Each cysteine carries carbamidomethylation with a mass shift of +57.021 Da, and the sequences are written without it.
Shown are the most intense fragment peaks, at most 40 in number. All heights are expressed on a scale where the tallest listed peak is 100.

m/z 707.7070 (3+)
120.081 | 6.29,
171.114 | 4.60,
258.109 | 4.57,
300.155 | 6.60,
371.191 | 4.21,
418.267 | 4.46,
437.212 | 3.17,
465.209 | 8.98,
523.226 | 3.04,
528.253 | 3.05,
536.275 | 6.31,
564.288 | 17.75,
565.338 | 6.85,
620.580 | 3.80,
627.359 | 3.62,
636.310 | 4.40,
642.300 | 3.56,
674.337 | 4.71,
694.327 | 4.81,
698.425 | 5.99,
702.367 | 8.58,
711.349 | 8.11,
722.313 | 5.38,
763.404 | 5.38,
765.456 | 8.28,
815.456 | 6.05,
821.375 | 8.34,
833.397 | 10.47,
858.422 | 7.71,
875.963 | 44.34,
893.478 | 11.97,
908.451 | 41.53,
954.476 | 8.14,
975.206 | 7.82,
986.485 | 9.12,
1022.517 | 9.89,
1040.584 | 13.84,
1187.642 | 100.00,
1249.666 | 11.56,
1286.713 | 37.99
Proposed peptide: LGEAPETHVFFQSLFSLAK (0.99)
Mods: none; Elemental formula: C100H149N23O28; Share of listed intensity explained: 55%; Cleavages seen: 9 of 18; From protein: CRAL/TRIO domain protein (BN1205_089140, A0A125YTM5); Species: Toxoplasma gondii; Measured neutral mass: 2120.099 Da; Stretches of unproven order: L1-G2, P5-H8, F11-Q12, S13-L14, S16-K19
Ion assignments: 1187.64 (y10); 875.96 (y15 2+); 1286.71 (y11); 1040.58 (y9); 465.21 (PETH internal); 765.46 (y7); 711.35 (PETHVF internal); 565.34 (y5); 300.16 (b3); 120.08 (Imm-F); 171.11 (b2); 258.11 (GEA internal); 418.27 (y4); 371.19 (b4)

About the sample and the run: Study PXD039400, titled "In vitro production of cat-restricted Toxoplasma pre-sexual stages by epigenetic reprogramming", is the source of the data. Species listed for the study: Homo sapiens and Toxoplasma gondii RH. Experimental condition: strain: RH AP2XII-1 mAID / AP2XI-2 mAID; material: infected human foreskin fibroblast cells; genotype: AP2XII-1 and AP2XI-2 conditional double knockdown (auxin-inducible degron); treatment: indole-3-acetic acid (AP2 depletion); time: 48 h; medium: DMEM with 10% fetal bovine serum. Peptides were produced with trypsin as the protease. Instrument | Q Exactive HF.